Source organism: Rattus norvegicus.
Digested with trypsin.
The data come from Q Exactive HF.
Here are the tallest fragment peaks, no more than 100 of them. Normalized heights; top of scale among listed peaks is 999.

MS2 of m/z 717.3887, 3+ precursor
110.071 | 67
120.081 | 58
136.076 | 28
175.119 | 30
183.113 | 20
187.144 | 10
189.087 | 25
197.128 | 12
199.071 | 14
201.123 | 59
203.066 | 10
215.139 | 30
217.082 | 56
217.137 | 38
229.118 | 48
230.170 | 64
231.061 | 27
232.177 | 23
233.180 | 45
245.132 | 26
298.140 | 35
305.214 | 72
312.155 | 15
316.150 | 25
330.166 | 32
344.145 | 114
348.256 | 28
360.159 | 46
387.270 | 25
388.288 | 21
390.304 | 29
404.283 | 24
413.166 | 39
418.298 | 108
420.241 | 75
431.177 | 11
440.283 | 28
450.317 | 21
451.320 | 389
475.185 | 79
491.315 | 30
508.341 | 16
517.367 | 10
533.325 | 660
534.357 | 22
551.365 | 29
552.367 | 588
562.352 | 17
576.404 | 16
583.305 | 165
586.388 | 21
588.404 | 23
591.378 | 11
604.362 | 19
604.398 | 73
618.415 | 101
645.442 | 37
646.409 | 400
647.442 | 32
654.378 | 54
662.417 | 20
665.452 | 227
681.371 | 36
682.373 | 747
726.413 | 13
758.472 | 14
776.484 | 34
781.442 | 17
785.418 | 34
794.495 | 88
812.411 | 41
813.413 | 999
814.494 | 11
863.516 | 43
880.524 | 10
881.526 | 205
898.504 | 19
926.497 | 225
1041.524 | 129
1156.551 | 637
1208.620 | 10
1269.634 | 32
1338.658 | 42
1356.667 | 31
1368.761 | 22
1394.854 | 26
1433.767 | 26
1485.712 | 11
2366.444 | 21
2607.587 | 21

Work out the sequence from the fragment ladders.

The uncharged mass of the precursor at m/z 717.3887 (3+) is 2149.144 Da.

From the C-terminus, the y series, with water plus one proton (19.018) as its origin:
y1 451.320: +432.302 = K(+304.21)
y2 552.367: +101.047 = T
y3 665.452: +113.085 = L/I
y4 794.495: +129.043 = E
y5 881.526: +87.031 = S
Last y -> MH+ (whole peptide): 1268.63 = an unresolved gap

b-ion series, N-terminus onward, starting at 1.007 (a proton):
b1 420.241: +419.234 = perhaps D, after taking off the terminal +304.21
b2 583.305: +163.064 = Y
b3 682.373: +99.068 = V
b4 813.413: +131.040 = M
b5 926.497: +113.084 = L/I
b6 1041.524: +115.027 = D
b7 1156.551: +115.027 = D
b8 1269.634: +113.083 = L/I
b9 1356.667: +87.033 = S
b10 1485.712: +129.045 = E
Last b ion to MH+ minus water: 646.43 = an unresolved gap

These steps get as far as [419.234 Da]YVMLDDLSELTK[TMTpro], leaving the gaps open. Read L as L or I.

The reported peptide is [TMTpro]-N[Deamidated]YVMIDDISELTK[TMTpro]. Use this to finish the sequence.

419.234: [TMTpro]-N[Deamidated], 419.234 by calculation
Peptide mass: 2149.147 Da (calculated).

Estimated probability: 0.99
Fragment ions: 451.32 = y1 | 552.37 = y2 | 665.45 = y3 | 794.50 = y4 | 881.53 = y5 | 420.24 = b1 | 583.31 = b2 | 682.37 = b3 | 813.41 = b4 | 926.50 = b5 | 1041.52 = b6 | 1156.55 = b7 | 1269.63 = b8 | 1356.67 = b9 | 1485.71 = b10 | 534.36 = y2-H2O | 647.44 = y3-H2O | 776.48 = y4-H2O | 863.52 = y5-H2O | 1338.66 = b9-H2O | 654.38 = a3 | 785.42 = a4 | 898.50 = a5 | 183.11 = internal IS-H2O | 187.14 = internal LT-CO | 189.09 = internal SE-CO | 197.13 = internal LT-H2O | 199.07 = internal SE-H2O | 201.12 = internal IS | 203.07 = internal DD-CO | 215.14 = internal LT | 217.08 = internal SE | 217.14 = internal MI-CO | 229.12 = internal ID | 231.06 = internal DD | 245.13 = internal MI | 298.14 = internal DIS-H2O | 312.16 = internal ISE-H2O | 316.15 = internal DIS | 330.17 = internal ISE | 344.15 = internal IDD | 360.16 = internal MID | 431.18 = internal DDIS | 475.19 = internal MIDD | 136.08 = imm(Y) | 305.21 = whole tag